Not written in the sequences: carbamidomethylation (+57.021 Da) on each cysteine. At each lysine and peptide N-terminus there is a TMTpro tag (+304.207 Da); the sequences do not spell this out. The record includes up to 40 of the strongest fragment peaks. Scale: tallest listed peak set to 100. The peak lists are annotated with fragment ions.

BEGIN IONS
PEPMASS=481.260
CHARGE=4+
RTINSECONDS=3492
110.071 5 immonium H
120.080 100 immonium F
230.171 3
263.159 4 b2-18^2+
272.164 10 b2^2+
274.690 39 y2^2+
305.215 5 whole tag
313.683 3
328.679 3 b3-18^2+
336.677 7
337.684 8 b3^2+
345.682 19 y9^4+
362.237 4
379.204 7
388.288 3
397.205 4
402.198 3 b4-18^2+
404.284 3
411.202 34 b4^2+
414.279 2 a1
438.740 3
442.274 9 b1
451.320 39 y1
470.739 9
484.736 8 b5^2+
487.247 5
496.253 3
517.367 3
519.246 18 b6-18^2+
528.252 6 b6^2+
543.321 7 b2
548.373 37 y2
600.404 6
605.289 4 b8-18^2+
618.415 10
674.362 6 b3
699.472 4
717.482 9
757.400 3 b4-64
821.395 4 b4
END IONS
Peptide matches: {"HTMM(ox)FSATFPK": "probable", "HTM(ox)MFSATFPK": "outside chance"}
Calculated monoisotopic mass: 1921.0087 Da | Matched intensity: 81% | Backbone bonds with an ion: 8 of 10 | Measured neutral mass: 1921.011 Da

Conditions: Sample from Homo sapiens. Recorded for this sample: material: cells. The proteins underwent trypsin digestion. Fragmentation was carried out by HCD.